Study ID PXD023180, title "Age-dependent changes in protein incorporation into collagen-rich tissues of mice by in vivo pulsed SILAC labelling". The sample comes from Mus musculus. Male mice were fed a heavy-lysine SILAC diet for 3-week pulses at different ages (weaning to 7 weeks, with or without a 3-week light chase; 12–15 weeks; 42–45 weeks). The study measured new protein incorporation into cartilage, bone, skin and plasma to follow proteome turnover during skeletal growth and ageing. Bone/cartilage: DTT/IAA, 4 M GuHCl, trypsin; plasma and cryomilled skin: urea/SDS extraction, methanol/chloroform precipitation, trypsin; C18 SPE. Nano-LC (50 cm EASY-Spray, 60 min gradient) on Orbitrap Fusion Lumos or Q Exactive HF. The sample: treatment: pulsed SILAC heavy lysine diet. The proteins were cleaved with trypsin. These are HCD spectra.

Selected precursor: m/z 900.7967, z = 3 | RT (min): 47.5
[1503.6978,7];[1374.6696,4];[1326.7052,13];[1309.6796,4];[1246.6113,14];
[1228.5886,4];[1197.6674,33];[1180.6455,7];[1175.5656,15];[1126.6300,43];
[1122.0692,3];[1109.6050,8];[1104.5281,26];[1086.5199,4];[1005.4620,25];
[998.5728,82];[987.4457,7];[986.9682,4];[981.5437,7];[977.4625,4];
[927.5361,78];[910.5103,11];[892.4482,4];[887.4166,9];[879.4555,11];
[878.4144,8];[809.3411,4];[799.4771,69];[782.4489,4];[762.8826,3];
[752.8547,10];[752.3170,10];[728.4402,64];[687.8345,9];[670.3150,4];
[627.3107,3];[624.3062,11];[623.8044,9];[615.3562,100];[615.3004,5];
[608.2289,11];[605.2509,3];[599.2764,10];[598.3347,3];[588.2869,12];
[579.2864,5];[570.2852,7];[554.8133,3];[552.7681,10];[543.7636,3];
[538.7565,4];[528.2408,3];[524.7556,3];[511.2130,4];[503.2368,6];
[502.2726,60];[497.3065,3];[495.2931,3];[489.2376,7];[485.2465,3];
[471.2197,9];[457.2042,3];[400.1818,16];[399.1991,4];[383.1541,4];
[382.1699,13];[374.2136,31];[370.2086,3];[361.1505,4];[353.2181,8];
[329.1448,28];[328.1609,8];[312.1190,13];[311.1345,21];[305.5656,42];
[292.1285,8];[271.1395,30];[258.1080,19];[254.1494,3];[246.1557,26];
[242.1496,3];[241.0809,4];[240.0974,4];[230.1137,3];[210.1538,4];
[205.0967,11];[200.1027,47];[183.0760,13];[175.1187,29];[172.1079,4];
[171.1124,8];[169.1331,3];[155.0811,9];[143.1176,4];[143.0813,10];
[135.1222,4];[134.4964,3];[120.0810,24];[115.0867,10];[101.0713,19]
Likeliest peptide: not identified
Neutral mass: 2699.368 Da